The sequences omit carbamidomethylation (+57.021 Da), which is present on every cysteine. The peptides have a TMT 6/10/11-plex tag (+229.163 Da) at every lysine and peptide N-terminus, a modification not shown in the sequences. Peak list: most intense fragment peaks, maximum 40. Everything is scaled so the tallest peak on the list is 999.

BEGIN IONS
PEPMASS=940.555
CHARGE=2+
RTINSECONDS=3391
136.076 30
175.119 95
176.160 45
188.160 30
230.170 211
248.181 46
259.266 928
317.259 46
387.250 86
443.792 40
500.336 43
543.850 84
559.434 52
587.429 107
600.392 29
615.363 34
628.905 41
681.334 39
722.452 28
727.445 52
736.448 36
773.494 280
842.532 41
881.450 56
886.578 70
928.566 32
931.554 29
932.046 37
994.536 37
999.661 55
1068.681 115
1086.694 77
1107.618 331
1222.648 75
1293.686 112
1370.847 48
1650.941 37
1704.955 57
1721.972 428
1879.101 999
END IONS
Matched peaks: [(136.08, "immonium Y"), (175.12, "y1"), (230.17, "cleaved tag"), (559.43, "a1"), (587.43, "b1"), (600.39, "b7²⁺"), (628.91, "b8²⁺"), (681.33, "y7"), (727.45, "b11-H2O²⁺"), (736.45, "b11²⁺"), (773.49, "b3"), (881.45, "y9"), (886.58, "b4"), (931.55, "p-H2O²⁺"), (932.05, "p-NH3²⁺"), (994.54, "y10"), (999.66, "b5"), (1068.68, "b6-H2O"), (1086.69, "b6"), (1107.62, "y11"), (1222.65, "y12"), (1293.69, "y13"), (1370.85, "b10")]
Matches:
- KADLISIGGGTYAR (near certain)
Molecular formula: C78[13C]8H144N20[15N]2O24
Intensity explained: 40%
Bonds covered: 11 of 13
From protein: Putative dipeptidase YtjP (ytjP, O34944)
Position in protein: 403-416
Neutral mass: 1879.095 Da

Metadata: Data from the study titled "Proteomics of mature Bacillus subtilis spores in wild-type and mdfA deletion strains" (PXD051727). The sample analysed here came from Bacillus subtilis PY79. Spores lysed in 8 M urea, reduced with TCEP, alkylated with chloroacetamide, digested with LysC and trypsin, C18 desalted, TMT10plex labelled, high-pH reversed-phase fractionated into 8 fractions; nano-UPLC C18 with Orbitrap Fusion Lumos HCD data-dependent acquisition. Conditions of this sample: strain: PY79; material: mature spores; extract: high pH reversed-phase peptide fraction; fraction: 6. Digestion enzyme: trypsin.